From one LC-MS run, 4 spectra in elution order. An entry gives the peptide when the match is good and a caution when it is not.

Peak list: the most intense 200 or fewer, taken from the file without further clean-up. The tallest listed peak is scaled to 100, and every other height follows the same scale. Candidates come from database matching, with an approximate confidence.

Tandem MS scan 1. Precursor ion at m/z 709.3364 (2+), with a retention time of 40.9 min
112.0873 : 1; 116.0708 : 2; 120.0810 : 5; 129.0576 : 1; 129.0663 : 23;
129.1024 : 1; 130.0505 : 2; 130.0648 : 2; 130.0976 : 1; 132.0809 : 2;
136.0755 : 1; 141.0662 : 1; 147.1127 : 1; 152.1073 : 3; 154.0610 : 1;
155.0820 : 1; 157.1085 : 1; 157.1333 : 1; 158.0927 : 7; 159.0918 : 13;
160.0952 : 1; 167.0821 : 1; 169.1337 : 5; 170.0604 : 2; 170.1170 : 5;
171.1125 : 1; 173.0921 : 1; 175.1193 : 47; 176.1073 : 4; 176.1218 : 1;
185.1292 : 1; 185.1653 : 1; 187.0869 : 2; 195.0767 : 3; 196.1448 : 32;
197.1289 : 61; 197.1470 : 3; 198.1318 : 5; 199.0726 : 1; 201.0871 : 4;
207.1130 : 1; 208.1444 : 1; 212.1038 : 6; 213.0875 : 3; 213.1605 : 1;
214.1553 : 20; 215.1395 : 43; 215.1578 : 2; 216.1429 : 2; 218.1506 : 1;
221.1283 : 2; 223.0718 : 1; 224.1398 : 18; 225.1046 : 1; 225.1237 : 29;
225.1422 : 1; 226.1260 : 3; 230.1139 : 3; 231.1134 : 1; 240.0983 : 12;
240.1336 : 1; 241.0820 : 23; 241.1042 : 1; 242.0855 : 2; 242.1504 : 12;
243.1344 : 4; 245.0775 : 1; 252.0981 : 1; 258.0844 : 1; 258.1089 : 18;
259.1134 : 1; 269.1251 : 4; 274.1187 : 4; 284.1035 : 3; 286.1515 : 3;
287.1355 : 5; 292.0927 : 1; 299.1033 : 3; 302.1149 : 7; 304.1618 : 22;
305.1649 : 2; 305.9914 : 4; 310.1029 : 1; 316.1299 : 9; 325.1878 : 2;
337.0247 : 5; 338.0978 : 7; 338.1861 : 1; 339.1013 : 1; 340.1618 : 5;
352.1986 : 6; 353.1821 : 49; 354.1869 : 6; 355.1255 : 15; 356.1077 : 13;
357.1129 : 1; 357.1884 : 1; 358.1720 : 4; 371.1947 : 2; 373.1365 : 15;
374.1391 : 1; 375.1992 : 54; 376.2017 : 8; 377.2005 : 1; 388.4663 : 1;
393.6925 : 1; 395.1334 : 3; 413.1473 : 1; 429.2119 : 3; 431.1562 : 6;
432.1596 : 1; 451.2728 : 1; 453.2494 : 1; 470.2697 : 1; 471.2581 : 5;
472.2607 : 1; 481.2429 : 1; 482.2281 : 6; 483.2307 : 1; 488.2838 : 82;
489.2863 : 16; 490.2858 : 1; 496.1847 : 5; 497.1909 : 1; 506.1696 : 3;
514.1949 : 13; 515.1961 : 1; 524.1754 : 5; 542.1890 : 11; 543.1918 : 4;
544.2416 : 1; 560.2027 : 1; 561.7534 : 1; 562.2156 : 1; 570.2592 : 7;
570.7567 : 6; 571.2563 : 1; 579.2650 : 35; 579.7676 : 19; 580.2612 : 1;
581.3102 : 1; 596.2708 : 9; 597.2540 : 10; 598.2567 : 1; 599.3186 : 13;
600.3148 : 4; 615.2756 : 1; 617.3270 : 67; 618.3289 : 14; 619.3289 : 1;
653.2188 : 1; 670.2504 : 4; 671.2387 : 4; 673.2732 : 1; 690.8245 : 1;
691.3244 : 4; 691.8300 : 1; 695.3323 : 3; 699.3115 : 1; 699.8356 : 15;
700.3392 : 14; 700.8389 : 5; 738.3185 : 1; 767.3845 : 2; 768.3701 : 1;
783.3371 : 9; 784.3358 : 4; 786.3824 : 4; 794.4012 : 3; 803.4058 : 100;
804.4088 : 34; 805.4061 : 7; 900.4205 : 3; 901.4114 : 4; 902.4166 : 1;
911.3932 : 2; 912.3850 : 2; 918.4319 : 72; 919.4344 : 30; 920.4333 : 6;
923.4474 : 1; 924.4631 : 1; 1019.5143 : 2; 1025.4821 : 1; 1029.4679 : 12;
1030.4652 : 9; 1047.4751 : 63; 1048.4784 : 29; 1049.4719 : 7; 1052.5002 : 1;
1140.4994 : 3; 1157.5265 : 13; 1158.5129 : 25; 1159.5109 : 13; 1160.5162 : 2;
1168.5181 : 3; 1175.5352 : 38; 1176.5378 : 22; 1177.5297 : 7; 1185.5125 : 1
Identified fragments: y1 = 175.12, y2 = 304.16, y3 = 375.20, y4 = 488.28, y5 = 617.33, y6 = 803.41, y7 = 918.43, y8 = 1047.48, y9 = 1175.54, b2 = 242.15, y1-18 = 157.11, y1-17 = 158.09, y2-18 = 286.15, y2-17 = 287.14, y3-18 = 357.19, y3-17 = 358.17, y4-18 = 470.27, y4-17 = 471.26, y5-18 = 599.32, y6-17 = 786.38, y6-17(2+) = 393.69, y7-18 = 900.42, y7-17 = 901.41, y8-18 = 1029.47, y9-18 = 1157.53, y9-17 = 1158.51, y9-18(2+) = 579.27, b2-18 = 224.14, b2-17 = 225.12, b3-18 = 352.20, b3-17 = 353.18, b4-18 = 481.24, b4-17 = 482.23, b5-18 = 596.27, b5-17 = 597.25, b6-17 = 783.34, b7-18 = 911.39, a2 = 214.16, p-18(2+) = 699.84, internal LA-28 = 157.13, internal AE-28 = 173.09, internal LA = 185.13, internal AE = 201.09, internal EL-28 = 215.14, internal QE-28 = 230.11, internal QE-18 = 240.10, internal EL = 243.13, internal ED = 245.08, internal QE = 258.11, internal DW-28 = 274.12, internal DW = 302.11, internal WE = 316.13, internal QED-18 = 355.13, internal IQE = 371.19, internal QED = 373.14, internal EDW-18 = 413.15, internal WEL = 429.21, internal EDW = 431.16, internal DWEL = 544.24, internal EDWE = 560.20, imm(R-17) = 112.09, imm(W) = 159.09, imm(W) isotope = 160.10, y1 isotope = 176.12, a2 isotope = 215.16, internal EL-28 isotope = 216.14, b2-18 isotope = 225.14, b2-17 isotope = 226.13, internal QE-18 isotope = 241.10, internal QE isotope = 259.11, y2 isotope = 305.16, b3-17 isotope = 354.19, internal QED isotope = 374.14, y3 isotope = 376.20, internal EDW isotope = 432.16, y4-17 isotope = 472.26, b4-17 isotope = 483.23, y4 isotope = 489.29, y4 2nd isotope = 490.29, y9-18(2+) isotope = 579.77, b5-17 isotope = 598.26, y5 isotope = 618.33, y5 2nd isotope = 619.33, p-18(2+) isotope = 700.34, p-18(2+) 2nd isotope = 700.84, b6-17 isotope = 784.34, y6 isotope = 804.41, y6 2nd isotope = 805.41, y7-17 isotope = 902.42, y7 isotope = 919.43, y7 2nd isotope = 920.43, y8-18 isotope = 1030.47, y8 isotope = 1048.48, y9-17 isotope = 1159.51, y9-17 2nd isotope = 1160.52, y9 isotope = 1176.54
Rank 1: QIQEDWELAER picked at isotope +1
Confidence in the match: good, 90%
Species: Homo sapiens | Measured neutral mass: 1416.658 Da (M+1 peak) | Residues whose order the peaks leave open: Q1-I2

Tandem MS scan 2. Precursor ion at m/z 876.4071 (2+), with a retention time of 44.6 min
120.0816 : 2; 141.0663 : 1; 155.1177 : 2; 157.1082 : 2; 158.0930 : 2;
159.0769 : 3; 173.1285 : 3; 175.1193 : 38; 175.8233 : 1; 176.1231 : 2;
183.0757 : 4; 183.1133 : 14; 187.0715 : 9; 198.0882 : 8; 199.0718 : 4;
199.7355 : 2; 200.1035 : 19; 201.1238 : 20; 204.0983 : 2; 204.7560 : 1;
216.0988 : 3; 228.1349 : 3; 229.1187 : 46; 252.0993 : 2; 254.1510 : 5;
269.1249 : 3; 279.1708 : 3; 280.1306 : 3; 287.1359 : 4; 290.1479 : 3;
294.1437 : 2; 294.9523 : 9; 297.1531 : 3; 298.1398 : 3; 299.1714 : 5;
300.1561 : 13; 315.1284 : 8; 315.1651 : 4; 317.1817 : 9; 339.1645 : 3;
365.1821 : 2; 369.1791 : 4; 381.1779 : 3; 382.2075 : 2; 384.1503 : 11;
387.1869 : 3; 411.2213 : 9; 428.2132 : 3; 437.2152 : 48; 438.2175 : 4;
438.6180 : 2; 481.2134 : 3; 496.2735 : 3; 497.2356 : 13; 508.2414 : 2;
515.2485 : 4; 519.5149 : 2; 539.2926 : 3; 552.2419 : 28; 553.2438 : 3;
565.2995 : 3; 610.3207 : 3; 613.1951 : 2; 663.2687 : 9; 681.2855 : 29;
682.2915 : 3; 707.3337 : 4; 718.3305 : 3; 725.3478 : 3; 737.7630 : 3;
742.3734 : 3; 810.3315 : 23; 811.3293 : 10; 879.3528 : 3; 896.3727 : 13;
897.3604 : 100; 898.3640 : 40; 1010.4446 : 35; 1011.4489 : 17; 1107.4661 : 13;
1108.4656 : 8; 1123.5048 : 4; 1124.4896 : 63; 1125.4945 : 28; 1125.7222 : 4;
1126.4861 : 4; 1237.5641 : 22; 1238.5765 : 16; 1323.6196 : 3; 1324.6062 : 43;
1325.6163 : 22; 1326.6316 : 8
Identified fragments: y1 = 175.12, y2 = 290.15, y3 = 437.22, y4 = 552.24, y5 = 681.29, y6 = 810.33, y7 = 897.36, y8 = 1010.44, y9 = 1124.49, y10 = 1237.56, y11 = 1324.61, b2 = 229.12, b3 = 300.16, b4 = 428.21, b5 = 515.25, b7 = 742.37, y1-18 = 157.11, y1-17 = 158.09, y5-18 = 663.27, y7-18 = 879.35, y9-17 = 1107.47, b5-18 = 497.24, b6-18 = 610.32, b7-17 = 725.35, a2 = 201.12, internal DA-28 = 159.08, internal DA = 187.07, internal QS-18 = 198.09, internal AQ = 200.10, internal QS = 216.10, internal LN = 228.13, internal AQS-18 = 269.12, internal AQS = 287.14, internal DAQ = 315.13, internal SLN = 315.17, imm(F) = 120.08, y1 isotope = 176.12, y3 isotope = 438.22, y4 isotope = 553.24, y5 isotope = 682.29, y6 isotope = 811.33, y7 isotope = 898.36, y8 isotope = 1011.45, y9-17 isotope = 1108.47, y9 isotope = 1125.49, y10 isotope = 1238.58, y11 isotope = 1325.62
Rank 1: LDAQSLNLSQ[Deamidated]EDFDR
Confidence in the match: firm, 99%
Precursor error: -0.8 ppm | Species: Homo sapiens | Measured neutral mass: 1750.800 Da | Residues whose order the peaks leave open: L1-D2

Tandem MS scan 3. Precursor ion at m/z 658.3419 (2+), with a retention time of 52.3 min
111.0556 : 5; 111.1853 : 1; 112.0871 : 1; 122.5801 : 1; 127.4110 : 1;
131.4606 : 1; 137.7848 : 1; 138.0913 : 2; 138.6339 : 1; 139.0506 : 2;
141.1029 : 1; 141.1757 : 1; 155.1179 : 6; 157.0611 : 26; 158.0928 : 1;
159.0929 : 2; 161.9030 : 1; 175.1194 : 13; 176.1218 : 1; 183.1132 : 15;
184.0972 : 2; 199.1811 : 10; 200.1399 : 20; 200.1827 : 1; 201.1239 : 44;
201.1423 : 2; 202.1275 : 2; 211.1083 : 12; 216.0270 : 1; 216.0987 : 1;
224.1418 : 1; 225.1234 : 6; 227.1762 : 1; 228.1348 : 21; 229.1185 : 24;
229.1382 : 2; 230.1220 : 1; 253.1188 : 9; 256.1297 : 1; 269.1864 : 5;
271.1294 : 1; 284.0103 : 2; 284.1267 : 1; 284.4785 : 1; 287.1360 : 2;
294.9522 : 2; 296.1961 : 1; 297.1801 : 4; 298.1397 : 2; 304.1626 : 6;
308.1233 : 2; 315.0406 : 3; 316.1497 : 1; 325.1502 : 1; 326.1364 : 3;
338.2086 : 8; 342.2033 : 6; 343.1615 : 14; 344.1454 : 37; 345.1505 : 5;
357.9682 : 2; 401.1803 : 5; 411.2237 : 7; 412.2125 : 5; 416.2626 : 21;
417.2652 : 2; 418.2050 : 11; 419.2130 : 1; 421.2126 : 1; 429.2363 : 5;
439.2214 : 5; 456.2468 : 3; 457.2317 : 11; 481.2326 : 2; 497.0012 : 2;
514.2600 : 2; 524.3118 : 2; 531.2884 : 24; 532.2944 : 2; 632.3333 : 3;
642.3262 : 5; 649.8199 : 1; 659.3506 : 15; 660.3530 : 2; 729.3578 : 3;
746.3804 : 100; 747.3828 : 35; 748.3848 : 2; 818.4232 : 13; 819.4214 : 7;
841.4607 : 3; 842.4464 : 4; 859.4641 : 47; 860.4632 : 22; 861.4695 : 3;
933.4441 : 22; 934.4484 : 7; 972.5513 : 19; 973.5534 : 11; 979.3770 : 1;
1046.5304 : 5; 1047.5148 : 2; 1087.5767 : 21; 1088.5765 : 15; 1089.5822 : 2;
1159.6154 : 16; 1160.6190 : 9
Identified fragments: y1 = 175.12, y2 = 304.16, y3 = 418.21, y4 = 531.29, y6 = 746.38, y7 = 859.46, y8 = 972.55, y9 = 1087.58, b2 = 229.12, b3 = 344.15, b4 = 457.23, y1-17 = 158.09, y2-17 = 287.14, y3-17 = 401.18, y4-17 = 514.26, y5-17 = 642.33, y6-17 = 729.36, y7-18 = 841.46, b2-18 = 211.11, b3-18 = 326.14, b4-18 = 439.22, a2 = 201.12, a3 = 316.15, a4 = 429.24, internal LL-28 = 199.18, internal LN-28 = 200.14, internal SQ = 216.10, internal LL = 227.18, internal LN = 228.13, internal LDL = 342.20, imm(R-17) = 112.09, y1 isotope = 176.12, internal LL-28 isotope = 200.18, internal LN-28 isotope = 201.14, a2 isotope = 202.13, internal LN isotope = 229.14, b2 isotope = 230.12, b3 isotope = 345.15, y4 isotope = 532.29, y6 isotope = 747.38, y6 2nd isotope = 748.38, y7 isotope = 860.46, y7 2nd isotope = 861.47, y8 isotope = 973.55, y9 isotope = 1088.58, y9 2nd isotope = 1089.58
Rank 1: N[Deamidated]LDLLSQLNER
Confidence in the match: fair, 75%
Also possible: NLDLLSQLNER picked at isotope +1 (speculative, 15%)
Species: Homo sapiens | Measured neutral mass: 1314.669 Da

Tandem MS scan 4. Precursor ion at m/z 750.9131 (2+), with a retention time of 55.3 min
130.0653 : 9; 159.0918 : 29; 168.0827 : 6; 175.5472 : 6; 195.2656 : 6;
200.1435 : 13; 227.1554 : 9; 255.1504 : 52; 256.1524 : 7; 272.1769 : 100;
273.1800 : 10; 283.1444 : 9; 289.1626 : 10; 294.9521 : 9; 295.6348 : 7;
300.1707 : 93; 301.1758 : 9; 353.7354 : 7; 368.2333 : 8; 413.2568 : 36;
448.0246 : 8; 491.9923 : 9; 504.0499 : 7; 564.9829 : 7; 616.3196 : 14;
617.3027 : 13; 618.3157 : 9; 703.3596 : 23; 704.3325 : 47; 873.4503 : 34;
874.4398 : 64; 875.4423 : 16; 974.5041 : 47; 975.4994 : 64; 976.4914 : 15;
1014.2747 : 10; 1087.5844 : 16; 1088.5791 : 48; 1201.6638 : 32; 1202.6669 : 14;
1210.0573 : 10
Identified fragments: y2 = 289.16, y5 = 617.30, y6 = 704.33, y8 = 874.44, y9 = 975.50, y10 = 1088.58, y11 = 1201.66, b2 = 300.17, b3 = 413.26, a2 = 272.18, imm(W) = 159.09, a2 isotope = 273.18, b2 isotope = 301.18, y8 isotope = 875.44, y11 isotope = 1202.67
Rank 1: WLLLTGISAQQ[Deamidated]NR
Confidence in the match: tentative, 55%
Also possible: WLLLTGISAQ[Deamidated]QNR (speculative, 35%)
Species: Homo sapiens | Measured neutral mass: 1499.812 Da

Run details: The material is from Homo sapiens. The protein sample was treated with trypsin for digestion. These are HCD spectra.